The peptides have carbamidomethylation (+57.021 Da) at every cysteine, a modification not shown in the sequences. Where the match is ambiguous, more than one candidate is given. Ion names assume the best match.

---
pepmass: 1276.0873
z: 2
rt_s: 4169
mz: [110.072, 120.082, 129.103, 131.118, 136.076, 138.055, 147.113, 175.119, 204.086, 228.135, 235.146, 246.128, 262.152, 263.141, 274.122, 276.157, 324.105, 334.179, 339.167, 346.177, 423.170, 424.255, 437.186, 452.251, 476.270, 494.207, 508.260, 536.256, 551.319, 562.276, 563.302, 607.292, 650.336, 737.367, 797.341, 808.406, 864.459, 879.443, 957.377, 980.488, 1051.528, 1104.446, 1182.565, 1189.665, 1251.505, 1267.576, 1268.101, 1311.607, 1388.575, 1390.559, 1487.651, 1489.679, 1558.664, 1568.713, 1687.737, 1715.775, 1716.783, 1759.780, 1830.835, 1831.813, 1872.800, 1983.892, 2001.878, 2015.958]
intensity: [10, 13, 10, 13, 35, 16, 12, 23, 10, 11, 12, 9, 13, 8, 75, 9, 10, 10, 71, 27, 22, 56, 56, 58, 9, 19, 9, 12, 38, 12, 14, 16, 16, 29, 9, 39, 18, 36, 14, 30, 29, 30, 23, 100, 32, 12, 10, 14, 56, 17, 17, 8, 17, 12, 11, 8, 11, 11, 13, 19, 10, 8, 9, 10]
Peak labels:
m/z 175.119: y_1 +R
m/z 262.152: y_2 +S
m/z 797.341: y_6
m/z 957.377: y_7 +C
m/z 1104.446: y_8 +F
m/z 1251.505: y_9 +F
m/z 1388.575: y_10 +H
m/z 1487.651: y_11 +V
m/z 1558.664: y_12 +A
m/z 1687.737: y_13 +E
m/z 1872.800: y_15 +NA
m/z 339.167: b_3 +[-17.0265]-QLN
m/z 452.251: b_4 +I
m/z 551.319: b_5 +V
m/z 864.459: b_8 +QNA
m/z 424.255: a_4
m/z 1267.576: precursor-NH3++
m/z 110.072: imm. H
m/z 120.082: imm. F
m/z 136.076: imm. Y
Assignment: [-17.0265]-QLNIVQNAEAVHFFCNYEESR
Chance of being right: 99%
Modifications: cyclisation to pyroglutamate on the N-terminus | Chemical formula: C112H163N31O36S | Mass error: +0.1 ppm | Intensity explained: 39% | Backbone bonds with an ion: 14 of 20 | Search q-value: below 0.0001 | Residues the ladder does not order: Q1-N3, N7-A8, N16-E19
Another precursor seems to contribute: LCYVALDFEQEMATAASSSSLEK (2+, m/z 1275.59): y_1 147.113, b_2 274.122, y_2 276.157, b_3 437.186, y_4 476.270, b_4 536.256, y_5 563.302, b_5 607.292, y_6 650.336, y_7 737.367, y_8 808.406, y_9 879.443, y_10 980.488, y_11 1051.528, y_12 1182.565, y_13 1311.607, y_15 1568.713, y_16 1715.775

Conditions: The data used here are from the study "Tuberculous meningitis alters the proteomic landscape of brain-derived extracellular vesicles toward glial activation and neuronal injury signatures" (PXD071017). The biological material was derived from Oryctolagus cuniculus. Sample conditions: material: brain-derived extracellular vesicles. Enzyme: trypsin. Recorded on Orbitrap Exploris 240.